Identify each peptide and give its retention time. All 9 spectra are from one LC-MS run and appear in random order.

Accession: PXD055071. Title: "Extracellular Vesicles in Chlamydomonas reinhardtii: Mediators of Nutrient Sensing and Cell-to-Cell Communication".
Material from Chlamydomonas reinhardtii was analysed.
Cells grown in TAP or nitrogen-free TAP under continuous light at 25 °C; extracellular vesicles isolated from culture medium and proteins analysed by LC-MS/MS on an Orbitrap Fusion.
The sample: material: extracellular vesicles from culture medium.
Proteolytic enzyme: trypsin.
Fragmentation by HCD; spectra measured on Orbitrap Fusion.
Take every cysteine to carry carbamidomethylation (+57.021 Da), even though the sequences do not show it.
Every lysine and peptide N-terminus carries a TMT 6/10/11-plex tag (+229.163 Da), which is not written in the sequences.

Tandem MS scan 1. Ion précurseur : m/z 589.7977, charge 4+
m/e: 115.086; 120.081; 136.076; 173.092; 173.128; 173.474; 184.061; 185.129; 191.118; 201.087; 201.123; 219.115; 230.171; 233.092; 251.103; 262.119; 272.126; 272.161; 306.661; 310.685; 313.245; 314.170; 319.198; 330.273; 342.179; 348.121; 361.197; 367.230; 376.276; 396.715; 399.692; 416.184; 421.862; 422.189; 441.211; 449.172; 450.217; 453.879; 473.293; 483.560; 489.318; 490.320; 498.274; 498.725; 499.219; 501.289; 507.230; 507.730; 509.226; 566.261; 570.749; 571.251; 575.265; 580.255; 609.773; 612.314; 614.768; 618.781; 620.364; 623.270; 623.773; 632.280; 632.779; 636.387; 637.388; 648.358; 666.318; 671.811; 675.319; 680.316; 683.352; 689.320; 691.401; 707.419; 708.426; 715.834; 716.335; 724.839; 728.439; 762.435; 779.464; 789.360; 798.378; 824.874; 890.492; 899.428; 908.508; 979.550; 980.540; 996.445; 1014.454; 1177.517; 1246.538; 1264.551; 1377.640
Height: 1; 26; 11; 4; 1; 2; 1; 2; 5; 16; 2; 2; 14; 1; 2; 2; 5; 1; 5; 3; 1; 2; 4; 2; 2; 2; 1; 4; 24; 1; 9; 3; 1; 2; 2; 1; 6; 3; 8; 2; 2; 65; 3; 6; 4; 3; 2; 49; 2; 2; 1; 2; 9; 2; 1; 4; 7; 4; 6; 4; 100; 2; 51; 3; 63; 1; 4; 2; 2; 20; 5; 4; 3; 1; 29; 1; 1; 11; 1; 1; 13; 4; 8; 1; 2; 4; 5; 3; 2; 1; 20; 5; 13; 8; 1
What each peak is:
ion	m/z
y1 +K	376.276
y2 +N	490.320
y3 +F	637.388
y3++	319.198
y4 +A	708.426
y5 +A	779.464
y6 +E	908.508
y7 +A	979.550
b1 +H	367.230
b2 +M	498.274
b3 +N	612.314
b3++	306.661
b4 +A	683.352
b4++	342.179
b5 +D	798.378
b5++	399.692
b6 +T	899.428
b6++	450.217
b7 +D	1014.454
b7++	507.730
b8 +Y	1177.517
b9 +S	1264.551
b9++	632.779
b10 +I	1377.640
b10++	689.320
b11++ +A	724.839
b12++ +E	789.360
b13++ +A	824.874
y2-NH3	473.293
y3-NH3	620.364
y3-NH3++	310.685
y4-NH3	691.401
y5-NH3	762.435
y6-H2O	890.492
b4-NH3	666.318
b6-H2O++	441.211
b7-H2O	996.445
b7-H2O++	498.725
b7-NH3++	499.219
b8-H2O++	580.255
b9-H2O	1246.538
b9-H2O++	623.773
b10-H2O++	680.316
b11-H2O++	715.834
internal AE-CO	173.092
internal SI-CO	173.128
internal IA	185.129
internal AF-CO	191.118
internal AE	201.087
internal SI	201.123
internal AF	219.115
internal YS-H2O	233.092
internal YS	251.103
internal FN	262.119
internal AEA	272.126
internal SIA	272.161
internal IAE	314.170
immonium F	120.081
immonium Y	136.076
intact tag	230.171
b11-H2O++ 13C	716.335
Candidate: HMNADTDYSIAEAAFNK
P(correct): 99%
Eluted at 25.5 min

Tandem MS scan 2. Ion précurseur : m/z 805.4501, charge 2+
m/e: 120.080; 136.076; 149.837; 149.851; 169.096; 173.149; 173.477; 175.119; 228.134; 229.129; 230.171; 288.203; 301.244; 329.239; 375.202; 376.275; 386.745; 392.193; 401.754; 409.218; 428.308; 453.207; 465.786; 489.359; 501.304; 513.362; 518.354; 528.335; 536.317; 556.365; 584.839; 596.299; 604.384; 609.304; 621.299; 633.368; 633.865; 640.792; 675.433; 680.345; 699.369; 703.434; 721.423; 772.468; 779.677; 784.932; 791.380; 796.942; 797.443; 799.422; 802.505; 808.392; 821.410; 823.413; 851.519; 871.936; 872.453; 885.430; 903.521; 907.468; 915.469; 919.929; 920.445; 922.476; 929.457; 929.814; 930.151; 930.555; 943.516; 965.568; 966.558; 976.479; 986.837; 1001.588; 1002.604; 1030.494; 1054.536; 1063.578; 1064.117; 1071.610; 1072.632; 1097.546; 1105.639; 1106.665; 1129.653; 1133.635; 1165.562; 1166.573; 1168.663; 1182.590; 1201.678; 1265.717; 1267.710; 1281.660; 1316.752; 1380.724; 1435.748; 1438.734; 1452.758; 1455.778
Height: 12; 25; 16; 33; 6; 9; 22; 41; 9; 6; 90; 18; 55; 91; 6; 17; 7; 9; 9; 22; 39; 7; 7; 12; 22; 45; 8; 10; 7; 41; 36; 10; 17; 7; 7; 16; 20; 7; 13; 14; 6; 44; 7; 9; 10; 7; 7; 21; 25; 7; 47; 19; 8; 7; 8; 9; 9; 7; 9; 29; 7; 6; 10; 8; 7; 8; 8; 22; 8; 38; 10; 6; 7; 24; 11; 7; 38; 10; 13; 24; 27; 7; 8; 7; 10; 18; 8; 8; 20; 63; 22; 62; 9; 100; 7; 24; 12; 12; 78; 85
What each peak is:
ion	m/z
y1 +R	175.119
y3 +YA	409.218
y5 +AE	609.304
y6 +A	680.345
y7 +Q	808.392
y8 +V	907.468
y9 +F	1054.536
y10 +Q	1182.590
y11 +V	1281.660
b1 +V	329.239
b2 +V	428.308
b3 +Q	556.365
b4 +F	703.434
b5 +V	802.505
b6 +Q	930.555
b7 +A	1001.588
b8 +A	1072.632
b9 +E	1201.678
y2-NH3	229.129
y3-NH3	392.193
y7-NH3	791.380
y10-NH3	1165.562
a1	301.244
parent-NH3++	796.942
internal VQ	228.134
internal VQF	375.202
immonium F	120.080
immonium Y	136.076
intact tag	230.171
parent-NH3++ 13C	797.443
y10-NH3 13C	1166.573
Candidate: VVQFVQAAEYAR
P(correct): 99%
Eluted at 28.7 min

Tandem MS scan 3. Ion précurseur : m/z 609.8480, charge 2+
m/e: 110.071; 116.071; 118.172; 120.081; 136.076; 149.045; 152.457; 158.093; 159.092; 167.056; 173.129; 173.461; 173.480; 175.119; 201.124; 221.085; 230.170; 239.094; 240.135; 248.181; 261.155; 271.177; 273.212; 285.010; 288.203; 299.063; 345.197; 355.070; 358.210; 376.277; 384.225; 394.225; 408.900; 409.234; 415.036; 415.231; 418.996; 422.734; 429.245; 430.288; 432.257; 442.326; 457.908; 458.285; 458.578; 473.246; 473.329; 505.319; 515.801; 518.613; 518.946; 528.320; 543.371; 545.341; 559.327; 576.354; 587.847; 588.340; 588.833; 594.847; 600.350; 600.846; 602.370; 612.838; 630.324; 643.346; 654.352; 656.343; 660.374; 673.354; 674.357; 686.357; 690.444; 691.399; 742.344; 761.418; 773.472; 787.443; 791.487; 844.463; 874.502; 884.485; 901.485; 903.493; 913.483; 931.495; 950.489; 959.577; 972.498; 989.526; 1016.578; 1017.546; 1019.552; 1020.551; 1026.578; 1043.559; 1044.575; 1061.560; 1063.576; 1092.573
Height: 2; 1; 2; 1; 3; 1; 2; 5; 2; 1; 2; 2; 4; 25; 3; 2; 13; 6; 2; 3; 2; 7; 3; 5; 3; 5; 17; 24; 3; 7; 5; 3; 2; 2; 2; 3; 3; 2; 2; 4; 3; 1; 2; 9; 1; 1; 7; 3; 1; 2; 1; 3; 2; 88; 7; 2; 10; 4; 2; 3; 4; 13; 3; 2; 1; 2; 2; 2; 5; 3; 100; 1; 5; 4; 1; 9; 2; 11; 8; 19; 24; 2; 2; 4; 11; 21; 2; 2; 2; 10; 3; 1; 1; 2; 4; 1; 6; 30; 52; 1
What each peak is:
ion	m/z
y1 +R	175.119
y2 +L	288.203
y4 +GS	432.257
y5 +I	545.341
y6 +D	660.374
y7 +T	761.418
y8 +I	874.502
b1 +D	345.197
b2 +I	458.285
b3 +T	559.327
b4 +D	674.357
b5 +I	787.443
b6 +G	844.463
b7 +S	931.495
b8 +L	1044.575
y1-NH3	158.093
y2-NH3	271.177
y3-NH3	358.210
y4-NH3	415.231
y5-NH3	528.320
y6-NH3	643.346
y8-NH3++	429.245
b4-H2O	656.343
b7-H2O	913.483
b8-H2O	1026.578
a2	430.288
a8	1016.578
parent-H2O++	600.846
internal SL-CO	173.129
internal SL	201.124
intact tag	230.170
Candidate: DITDIGSLR
P(correct): 99%
Eluted at 21.1 min

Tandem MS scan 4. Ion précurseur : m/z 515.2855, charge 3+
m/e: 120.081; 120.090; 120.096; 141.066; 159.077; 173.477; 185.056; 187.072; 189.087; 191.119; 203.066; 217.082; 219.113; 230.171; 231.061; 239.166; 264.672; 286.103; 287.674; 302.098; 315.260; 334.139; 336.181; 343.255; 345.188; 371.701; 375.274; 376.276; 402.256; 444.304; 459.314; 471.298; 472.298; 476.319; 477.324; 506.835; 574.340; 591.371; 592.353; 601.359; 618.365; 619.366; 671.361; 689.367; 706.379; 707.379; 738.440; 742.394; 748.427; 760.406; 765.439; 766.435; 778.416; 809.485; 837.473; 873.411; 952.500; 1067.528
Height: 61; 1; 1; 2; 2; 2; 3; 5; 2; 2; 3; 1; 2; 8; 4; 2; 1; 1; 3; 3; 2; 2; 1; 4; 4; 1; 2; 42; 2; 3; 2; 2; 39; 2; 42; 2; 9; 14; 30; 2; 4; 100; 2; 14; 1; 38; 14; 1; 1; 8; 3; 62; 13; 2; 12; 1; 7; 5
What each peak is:
ion	m/z
y1 +K	376.276
y2 +T	477.324
y2++	239.166
y3 +D	592.353
y4 +D	707.379
y5 +A	778.416
b1 +L	343.255
b2 +E	472.298
b3 +F	619.366
b4 +F	766.435
b5 +A	837.473
b6 +D	952.500
b7 +D	1067.528
y2-H2O	459.314
y3-H2O	574.340
y3-H2O++	287.674
y4-H2O	689.367
y4-H2O++	345.188
y5-H2O	760.406
b3-H2O	601.359
b4-H2O	748.427
a1	315.260
a2	444.304
a3	591.371
a4	738.440
internal AD-CO	159.077
internal AD	187.072
internal DT-CO	189.087
internal FA-CO	191.119
internal DD-CO	203.066
internal DT	217.082
internal FA	219.113
internal DD	231.061
internal ADD	302.098
internal FAD	334.139
immonium F	120.081
intact tag	230.171
Candidate: LEFFADDTK
P(correct): 99%
Eluted at 29.3 min

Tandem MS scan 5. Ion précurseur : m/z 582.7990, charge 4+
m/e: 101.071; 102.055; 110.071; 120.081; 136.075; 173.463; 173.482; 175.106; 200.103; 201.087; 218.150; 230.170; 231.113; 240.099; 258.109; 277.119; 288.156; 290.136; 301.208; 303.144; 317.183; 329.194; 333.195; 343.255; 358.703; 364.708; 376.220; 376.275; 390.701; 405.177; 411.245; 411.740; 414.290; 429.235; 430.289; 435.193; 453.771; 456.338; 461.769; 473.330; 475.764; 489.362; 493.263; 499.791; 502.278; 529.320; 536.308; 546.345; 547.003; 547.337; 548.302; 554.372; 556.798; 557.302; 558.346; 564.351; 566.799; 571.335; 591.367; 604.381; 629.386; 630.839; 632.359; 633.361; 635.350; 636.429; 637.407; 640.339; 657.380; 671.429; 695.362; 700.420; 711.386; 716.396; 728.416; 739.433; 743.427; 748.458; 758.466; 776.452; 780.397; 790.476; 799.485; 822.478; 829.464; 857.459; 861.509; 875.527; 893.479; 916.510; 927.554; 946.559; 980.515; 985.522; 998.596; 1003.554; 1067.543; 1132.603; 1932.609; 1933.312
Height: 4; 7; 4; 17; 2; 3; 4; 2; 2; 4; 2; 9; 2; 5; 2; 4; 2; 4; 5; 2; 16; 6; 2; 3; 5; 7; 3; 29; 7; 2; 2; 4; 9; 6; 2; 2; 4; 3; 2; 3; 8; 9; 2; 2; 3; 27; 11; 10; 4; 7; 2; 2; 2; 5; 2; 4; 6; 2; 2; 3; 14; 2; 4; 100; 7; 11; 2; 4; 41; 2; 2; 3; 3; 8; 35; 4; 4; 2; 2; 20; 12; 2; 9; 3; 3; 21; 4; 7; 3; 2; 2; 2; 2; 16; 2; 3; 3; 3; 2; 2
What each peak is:
ion	m/z
y1 +K	376.275
y2 +C	536.308
y3 +P	633.361
y3++	317.183
y4 +M[+15.9949]	780.397
y4++	390.701
y5 +I	893.479
y6 +S	980.515
y7 +S	1067.543
b1 +A	301.208
b2 +L	414.290
b3 +D	529.320
b4 +Q	657.380
b5 +A	728.416
b6 +E	857.459
b7 +Q	985.522
y4-CH4SO	716.396
y4-CH4SO++	358.703
y6-CH4SO	916.510
b5-NH3	711.386
a4	629.386
a5	700.420
a6	829.464
parent-CH4SO++++	566.799
internal QA	200.103
internal AE	201.087
internal EQ-H2O	240.099
internal EQ	258.109
internal FE	277.119
internal SSI	288.156
internal EQF	405.177
internal SSIM[+15.9949]	435.193
immonium Q	101.071
immonium E	102.055
immonium F	120.081
intact tag	230.170
Candidate: ALDQAEQFESSIM[+15.9949]PCK
P(correct): 99%
Eluted at 26.7 min

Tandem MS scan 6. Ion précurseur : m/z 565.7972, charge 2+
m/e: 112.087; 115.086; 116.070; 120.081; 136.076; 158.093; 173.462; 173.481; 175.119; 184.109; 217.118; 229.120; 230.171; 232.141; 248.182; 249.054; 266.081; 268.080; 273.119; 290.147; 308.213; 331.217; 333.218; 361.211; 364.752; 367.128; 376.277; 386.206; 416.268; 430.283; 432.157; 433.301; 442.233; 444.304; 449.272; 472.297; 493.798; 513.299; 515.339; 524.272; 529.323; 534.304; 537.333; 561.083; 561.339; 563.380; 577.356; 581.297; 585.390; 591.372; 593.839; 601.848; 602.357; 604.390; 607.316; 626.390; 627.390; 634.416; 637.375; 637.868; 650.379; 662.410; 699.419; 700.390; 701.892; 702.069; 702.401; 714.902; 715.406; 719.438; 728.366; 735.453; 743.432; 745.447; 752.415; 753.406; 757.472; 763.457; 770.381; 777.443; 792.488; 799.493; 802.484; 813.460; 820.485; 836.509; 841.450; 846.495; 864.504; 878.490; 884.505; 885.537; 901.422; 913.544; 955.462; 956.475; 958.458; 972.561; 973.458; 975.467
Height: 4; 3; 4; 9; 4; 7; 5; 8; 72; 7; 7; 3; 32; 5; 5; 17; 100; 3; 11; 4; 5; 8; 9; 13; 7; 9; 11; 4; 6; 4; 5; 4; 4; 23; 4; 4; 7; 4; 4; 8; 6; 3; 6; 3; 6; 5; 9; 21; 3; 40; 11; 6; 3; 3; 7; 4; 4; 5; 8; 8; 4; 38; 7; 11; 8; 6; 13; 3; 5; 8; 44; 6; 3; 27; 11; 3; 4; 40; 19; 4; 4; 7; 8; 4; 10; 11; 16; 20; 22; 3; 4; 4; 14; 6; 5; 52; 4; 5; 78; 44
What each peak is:
ion	m/z
y1 +R	175.119
y2 +D	290.147
y5 +GFL	607.316
y6 +Y	770.381
b1 +M	361.211
b2 +Y	524.272
b3 +G	581.297
b4 +F	728.366
b5 +L	841.450
b6 +D	956.475
y1-NH3	158.093
y2-NH3	273.119
y3-NH3	386.206
a1	333.218
immonium R-NH3	112.087
immonium F	120.081
immonium Y	136.076
intact tag	230.171
Candidate: MYGFLDR
P(correct): 95%
Eluted at 24.2 min

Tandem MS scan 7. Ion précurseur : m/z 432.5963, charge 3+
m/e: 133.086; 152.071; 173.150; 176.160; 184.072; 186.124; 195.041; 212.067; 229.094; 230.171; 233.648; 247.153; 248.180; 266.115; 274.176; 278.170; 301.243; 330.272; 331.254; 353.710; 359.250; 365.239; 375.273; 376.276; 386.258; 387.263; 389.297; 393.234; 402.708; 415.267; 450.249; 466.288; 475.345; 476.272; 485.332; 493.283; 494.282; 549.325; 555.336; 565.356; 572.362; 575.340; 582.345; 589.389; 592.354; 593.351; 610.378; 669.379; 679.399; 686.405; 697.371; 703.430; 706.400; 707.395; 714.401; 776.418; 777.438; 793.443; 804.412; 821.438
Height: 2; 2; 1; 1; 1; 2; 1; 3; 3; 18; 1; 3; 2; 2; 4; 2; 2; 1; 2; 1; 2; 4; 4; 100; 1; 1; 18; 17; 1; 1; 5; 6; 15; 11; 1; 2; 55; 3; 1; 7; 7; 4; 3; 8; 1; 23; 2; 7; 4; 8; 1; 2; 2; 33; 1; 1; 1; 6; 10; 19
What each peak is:
ion	m/z
y1 +K	376.276
y2 +V	475.345
y3 +N	589.389
y4 +N	703.430
b1 +Y	393.234
b2 +T	494.282
b3 +V	593.351
b4 +N	707.395
b5 +N	821.438
y1-NH3	359.250
y3-NH3	572.362
y4-NH3	686.405
b2-H2O	476.272
b3-H2O	575.340
b5-NH3	804.412
a1	365.239
a2	466.288
a3	565.356
a4	679.399
a5	793.443
internal NN	229.094
intact tag	230.171
Candidate: YTVNNVK
P(correct): 99%
Eluted at 14.5 min

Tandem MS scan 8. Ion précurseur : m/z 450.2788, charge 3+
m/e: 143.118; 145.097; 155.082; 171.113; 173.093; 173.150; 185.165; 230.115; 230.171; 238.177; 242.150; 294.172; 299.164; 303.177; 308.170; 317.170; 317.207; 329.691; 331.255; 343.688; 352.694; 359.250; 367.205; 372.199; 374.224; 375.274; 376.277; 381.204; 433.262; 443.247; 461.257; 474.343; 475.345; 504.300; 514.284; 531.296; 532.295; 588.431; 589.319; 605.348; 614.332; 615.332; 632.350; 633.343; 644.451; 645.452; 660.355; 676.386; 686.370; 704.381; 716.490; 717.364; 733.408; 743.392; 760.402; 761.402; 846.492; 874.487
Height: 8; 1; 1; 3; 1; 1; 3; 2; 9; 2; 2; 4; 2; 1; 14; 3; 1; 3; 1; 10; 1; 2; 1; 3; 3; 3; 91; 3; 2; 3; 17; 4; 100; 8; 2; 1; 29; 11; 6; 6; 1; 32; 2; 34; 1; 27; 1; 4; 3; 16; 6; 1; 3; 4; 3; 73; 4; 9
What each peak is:
ion	m/z
y1 +K	376.277
y2 +V	475.345
y2++	238.177
y3 +L	588.431
y4 +G	645.452
y5 +A	716.490
b1 +S	317.207
b2 +G	374.224
b3 +S	461.257
b4 +A	532.295
b5 +T	633.343
b6 +A	704.381
b7 +G	761.402
b8 +L	874.487
y1-NH3	359.250
b3-H2O	443.247
b4-H2O	514.284
b5-H2O	615.332
b6-H2O	686.370
b7-H2O	743.392
a3	433.262
a4	504.300
a5	605.348
a6	676.386
a7	733.408
a8	846.492
internal GL-CO	143.118
internal AT-CO	145.097
internal AT-H2O	155.082
internal GL	171.113
internal AT	173.093
internal TAG	230.115
internal AGL	242.150
intact tag	230.171
Candidate: SGSATAGLVK
P(correct): 99%
Eluted at 14.8 min

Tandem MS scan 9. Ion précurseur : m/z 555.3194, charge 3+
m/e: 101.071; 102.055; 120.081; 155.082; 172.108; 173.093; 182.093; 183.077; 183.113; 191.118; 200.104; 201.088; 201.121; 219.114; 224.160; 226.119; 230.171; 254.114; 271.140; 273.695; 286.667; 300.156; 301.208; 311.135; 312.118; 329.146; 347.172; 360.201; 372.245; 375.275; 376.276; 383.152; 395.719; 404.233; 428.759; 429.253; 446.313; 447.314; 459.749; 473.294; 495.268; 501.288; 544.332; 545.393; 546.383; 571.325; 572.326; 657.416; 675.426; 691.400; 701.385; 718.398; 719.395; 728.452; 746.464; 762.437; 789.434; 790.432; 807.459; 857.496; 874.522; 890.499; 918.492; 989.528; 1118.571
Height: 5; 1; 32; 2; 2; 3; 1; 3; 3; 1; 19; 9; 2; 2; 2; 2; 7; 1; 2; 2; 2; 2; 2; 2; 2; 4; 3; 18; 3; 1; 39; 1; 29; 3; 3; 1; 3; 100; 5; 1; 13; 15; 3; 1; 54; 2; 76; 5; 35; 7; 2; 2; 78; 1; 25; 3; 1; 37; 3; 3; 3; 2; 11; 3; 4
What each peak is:
ion	m/z
y1 +K	376.276
y2 +A	447.314
y2++	224.160
y3 +V	546.383
y3++	273.695
y4 +E	675.426
y5 +A	746.464
y6 +Q	874.522
b1 +A	301.208
b2 +A	372.245
b3 +E	501.288
b4 +A	572.326
b5 +F	719.395
b6 +A	790.432
b7 +Q	918.492
b8 +A	989.528
b9 +E	1118.571
y4-H2O	657.416
y5-H2O	728.452
y6-NH3	857.496
y6-H2O++	428.759
y6-NH3++	429.253
b5-H2O	701.385
a3	473.294
a4	544.332
a5	691.400
a6	762.437
a7	890.499
internal AQ-CO	172.108
internal AE-CO	173.093
internal AE-H2O	183.077
internal AF-CO	191.118
internal AQ	200.104
internal AE	201.088
internal AF	219.114
internal AQA	271.140
internal AEV	300.156
internal QAE-H2O	311.135
internal QAE	329.146
internal FAQ	347.172
immonium Q	101.071
immonium E	102.055
immonium F	120.081
intact tag	230.171
Candidate: AAEAFAQAEVAK
P(correct): 99%
Eluted at 21.9 min